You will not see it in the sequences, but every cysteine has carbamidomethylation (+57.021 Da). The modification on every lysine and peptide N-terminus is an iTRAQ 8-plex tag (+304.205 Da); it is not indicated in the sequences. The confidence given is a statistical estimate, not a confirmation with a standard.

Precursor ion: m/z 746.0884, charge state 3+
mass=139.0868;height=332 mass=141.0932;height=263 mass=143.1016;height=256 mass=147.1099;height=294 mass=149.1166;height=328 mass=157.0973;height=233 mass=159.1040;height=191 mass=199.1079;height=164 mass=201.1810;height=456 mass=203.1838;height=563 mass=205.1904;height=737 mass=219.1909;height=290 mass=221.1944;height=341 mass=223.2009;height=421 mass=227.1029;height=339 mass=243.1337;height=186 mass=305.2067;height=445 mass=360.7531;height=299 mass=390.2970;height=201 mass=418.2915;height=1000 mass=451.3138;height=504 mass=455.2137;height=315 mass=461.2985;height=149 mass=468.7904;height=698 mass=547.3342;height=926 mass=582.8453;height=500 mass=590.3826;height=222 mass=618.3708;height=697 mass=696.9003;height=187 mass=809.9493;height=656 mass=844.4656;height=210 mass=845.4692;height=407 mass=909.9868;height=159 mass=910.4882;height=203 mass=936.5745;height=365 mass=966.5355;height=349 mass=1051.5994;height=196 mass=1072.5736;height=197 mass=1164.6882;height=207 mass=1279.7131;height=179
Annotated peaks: 199.11 -> int PE-CO, 227.10 -> int PE, 243.13 -> int EL, 360.75 -> y(3)++, 390.30 -> a(1), 418.29 -> b(1), 451.31 -> y(1), 455.21 -> int PELD, 468.79 -> y(5)++, 547.33 -> b(2), 582.85 -> y(7)++, 590.38 -> a(3), 618.37 -> b(3), 696.90 -> y(9)++, 809.95 -> y(11)++, 844.47 -> b(5), 845.47 -> y(12)++, 909.99 -> y(13)++, 910.49 -> y(13)++ iso1, 936.57 -> y(5), 1051.60 -> y(6), 1072.57 -> b(7), 1164.69 -> y(7), 1279.71 -> y(8)
Best candidate: LEAPELDLDSELRK
Certainty: 0.99
Other candidates: none in contention
Monoisotopic mass: 2235.2572 Da | Matched intensity: 61% | Backbone bonds with an ion: 10 of 13 | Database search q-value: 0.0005 | Precursor neutral mass: 2235.243 Da

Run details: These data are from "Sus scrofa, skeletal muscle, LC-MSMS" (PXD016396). The sample was taken from Sus scrofa domesticus. Sample conditions: run type: fraction series; strain: Duroc x Landrace x Large White crossbred; material: longissimus dorsi skeletal muscle; multiplexed diets: control (1.31% lysine), lysine deficiency (0.83% lysine), lysine rescue, pooled reference; fraction: 10. Proteins were proteolysed with trypsin. Acquired on Orbitrap Fusion with HCD.